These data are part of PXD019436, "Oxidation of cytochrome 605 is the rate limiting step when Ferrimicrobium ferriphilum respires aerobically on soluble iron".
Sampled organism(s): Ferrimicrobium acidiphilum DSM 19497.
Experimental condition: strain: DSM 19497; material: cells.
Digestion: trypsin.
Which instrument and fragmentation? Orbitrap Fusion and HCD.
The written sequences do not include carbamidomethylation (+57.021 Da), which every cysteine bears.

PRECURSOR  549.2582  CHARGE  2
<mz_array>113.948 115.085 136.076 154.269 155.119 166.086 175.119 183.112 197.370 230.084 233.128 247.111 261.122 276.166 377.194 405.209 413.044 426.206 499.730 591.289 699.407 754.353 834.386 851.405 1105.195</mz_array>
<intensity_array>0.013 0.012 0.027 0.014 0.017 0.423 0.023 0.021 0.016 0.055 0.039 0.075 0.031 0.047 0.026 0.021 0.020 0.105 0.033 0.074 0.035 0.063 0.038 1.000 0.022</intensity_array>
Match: VM(ox)PYWETR
Estimated probability: 0.99
Calculated mass: 1096.5012 Da | Mass error: +0.6 ppm | Backbone bonds with an ion: 6 of 7 | Protein match: 2,3-bisphosphoglycerate-dependent phosphoglycerate mutase (gpmA, A0A0D8FVC7) | Residues whose order the peaks leave open: V1-M2
Peak identities: 136.076 -> imm(Y); 175.119 -> y1; 183.112 -> b2-CH4SO; 233.128 -> internal-PY-CO; 247.111 -> b2; 261.122 -> internal-PY; 276.166 -> y2; 405.209 -> y3; 426.206 -> y6++; 591.289 -> y4; 754.353 -> y5; 834.386 -> y6-NH3; 851.405 -> y6